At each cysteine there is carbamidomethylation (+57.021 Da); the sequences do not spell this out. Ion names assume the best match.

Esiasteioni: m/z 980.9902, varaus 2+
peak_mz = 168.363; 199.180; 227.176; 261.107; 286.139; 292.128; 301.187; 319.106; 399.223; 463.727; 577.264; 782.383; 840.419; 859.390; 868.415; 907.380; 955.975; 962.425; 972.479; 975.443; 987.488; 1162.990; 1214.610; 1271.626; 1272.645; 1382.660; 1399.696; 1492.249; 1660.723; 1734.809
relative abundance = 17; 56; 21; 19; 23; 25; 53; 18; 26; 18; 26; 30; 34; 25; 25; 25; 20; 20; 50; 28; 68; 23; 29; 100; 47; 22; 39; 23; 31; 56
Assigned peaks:
840.419 y7
987.488 y8
1214.610 y10
1271.626 y11
1399.696 y12
1734.809 y15
227.176 b2
399.223 b4
1382.660 y12-17
859.390 y15-17(2+)
199.180 a2
972.479 precursor-17(2+)
286.139 int(LGD)
292.128 int(YQ)
Top hit: ILGDYQGNLFENHEAIK (fairly high)
Calculated mass: 1959.9690 Da
Precursor mass error: -1.6 ppm
Intensity explained: 58%
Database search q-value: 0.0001
Organism: Aquifex aeolicus
Measured neutral mass: 1959.966 Da
Stretches of unproven order: G3-D4, N8-L9, E11-K17

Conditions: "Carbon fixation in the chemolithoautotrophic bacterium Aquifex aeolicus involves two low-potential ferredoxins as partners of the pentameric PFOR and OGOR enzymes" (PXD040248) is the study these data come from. Species: Aquifex aeolicus. Conditions of this sample: strain: VF5; material: cells; medium: SME mineral medium with thiosulfate under H2/CO2; time: late exponential phase; extract: total protein extract (5% SDS), S-Trap digestion. The digest was prepared with trypsin. Acquisition details: instrument Q Exactive, fragmentation HCD.